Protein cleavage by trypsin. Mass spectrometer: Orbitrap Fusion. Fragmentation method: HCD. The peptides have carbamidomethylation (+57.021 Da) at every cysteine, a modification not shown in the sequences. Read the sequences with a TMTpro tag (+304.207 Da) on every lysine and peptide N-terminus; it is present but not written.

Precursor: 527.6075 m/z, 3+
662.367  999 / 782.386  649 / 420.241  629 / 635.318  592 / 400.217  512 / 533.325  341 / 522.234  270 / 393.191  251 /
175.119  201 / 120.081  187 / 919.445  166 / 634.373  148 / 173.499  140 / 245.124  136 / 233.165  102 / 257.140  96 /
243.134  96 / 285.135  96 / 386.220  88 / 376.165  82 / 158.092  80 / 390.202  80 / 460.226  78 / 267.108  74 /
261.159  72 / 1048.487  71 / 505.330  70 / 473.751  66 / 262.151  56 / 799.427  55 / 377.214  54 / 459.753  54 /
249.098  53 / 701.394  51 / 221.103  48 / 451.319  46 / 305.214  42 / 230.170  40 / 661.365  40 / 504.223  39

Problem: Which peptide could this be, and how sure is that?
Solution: {"DIEHFLEMSR": 0.99}

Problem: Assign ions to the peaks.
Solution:
120.081	imm. F
158.092	y1-NH3
175.119	y1
233.165	internal-FL-CO
243.134	internal-IE
245.124	y2-NH3
249.098	internal-EH-H2O
257.140	internal-HF-CO
261.159	internal-FL
262.151	y2
267.108	internal-EH
285.135	internal-HF
305.214	tag ion
376.165	y3-NH3
390.202	internal-FLE
393.191	y3
400.217	b4^2
420.241	b1
460.226	y7^2
473.751	b5^2
504.223	y4-H2O
505.330	a2
522.234	y4
533.325	b2
634.373	a3
635.318	y5
662.367	b3
782.386	y6
799.427	b4
919.445	y7
1048.487	y8

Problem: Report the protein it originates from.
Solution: Striatin interacting protein 2 (Strip2, A0A8I6G7M4), residues 438 to 447.

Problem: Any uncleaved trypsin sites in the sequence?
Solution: Zero missed sites.

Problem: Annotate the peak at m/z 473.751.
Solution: The peak at m/z 473.751 is the ion b5^2, which here means the first 5 residues (DIEHF), charge 2+.